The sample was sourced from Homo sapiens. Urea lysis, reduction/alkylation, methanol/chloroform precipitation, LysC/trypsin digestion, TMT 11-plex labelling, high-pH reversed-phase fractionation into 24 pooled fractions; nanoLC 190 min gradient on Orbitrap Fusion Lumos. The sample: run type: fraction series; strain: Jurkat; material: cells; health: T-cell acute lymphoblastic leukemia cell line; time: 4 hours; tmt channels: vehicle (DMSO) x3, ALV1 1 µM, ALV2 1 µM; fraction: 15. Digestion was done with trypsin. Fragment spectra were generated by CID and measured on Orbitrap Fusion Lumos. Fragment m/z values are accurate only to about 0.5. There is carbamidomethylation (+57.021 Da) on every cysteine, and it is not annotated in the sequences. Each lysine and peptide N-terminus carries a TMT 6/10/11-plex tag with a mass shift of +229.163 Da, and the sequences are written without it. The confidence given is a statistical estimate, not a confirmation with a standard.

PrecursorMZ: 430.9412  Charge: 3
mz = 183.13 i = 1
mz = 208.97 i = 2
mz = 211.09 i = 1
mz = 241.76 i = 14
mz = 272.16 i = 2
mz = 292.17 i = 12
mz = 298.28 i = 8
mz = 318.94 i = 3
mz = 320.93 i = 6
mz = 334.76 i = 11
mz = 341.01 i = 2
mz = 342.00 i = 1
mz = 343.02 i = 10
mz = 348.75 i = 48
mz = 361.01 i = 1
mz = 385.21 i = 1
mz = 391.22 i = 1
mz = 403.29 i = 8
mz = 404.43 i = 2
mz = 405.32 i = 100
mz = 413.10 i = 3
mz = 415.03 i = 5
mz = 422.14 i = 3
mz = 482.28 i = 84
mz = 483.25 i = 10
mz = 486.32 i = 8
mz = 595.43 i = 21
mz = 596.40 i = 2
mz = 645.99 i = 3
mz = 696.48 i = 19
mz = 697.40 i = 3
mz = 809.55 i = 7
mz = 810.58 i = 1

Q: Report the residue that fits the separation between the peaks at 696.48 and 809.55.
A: They sit 113.07 apart, and that matches leucine or isoleucine (L/I) (residue mass 113.08).

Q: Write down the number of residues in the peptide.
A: It contains 10 residues.

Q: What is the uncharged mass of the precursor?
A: The calculation (m/z − 1.00728) × 3 returns 1289.802 Da.

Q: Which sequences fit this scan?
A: GAQPLLPLPR
Confidence in the match: 99%

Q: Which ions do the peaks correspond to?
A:
- 272.16: y2
- 482.28: y4
- 241.76: y4++
- 595.43: y5
- 298.28: y5++
- 403.29: y7++
- 486.32: b3
- 292.17: b4++
- 696.48: b5
- 348.75: b5++
- 809.55: b6
- 405.32: b6++
- 483.25: y4 isotope
- 596.40: y5 isotope
- 697.40: b5 isotope
- 810.58: b6 isotope

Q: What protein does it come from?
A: Isoform 2 of Diacylglycerol kinase zeta (DGKZ, Q13574-1), residues 148 to 157.

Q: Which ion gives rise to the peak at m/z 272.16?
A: What appears at m/z 272.16 is y2, namely the last 2 residues (PR), charge 1+.

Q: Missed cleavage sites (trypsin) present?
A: There are none.

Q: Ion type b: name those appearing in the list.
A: b3, b4, b5 and b6.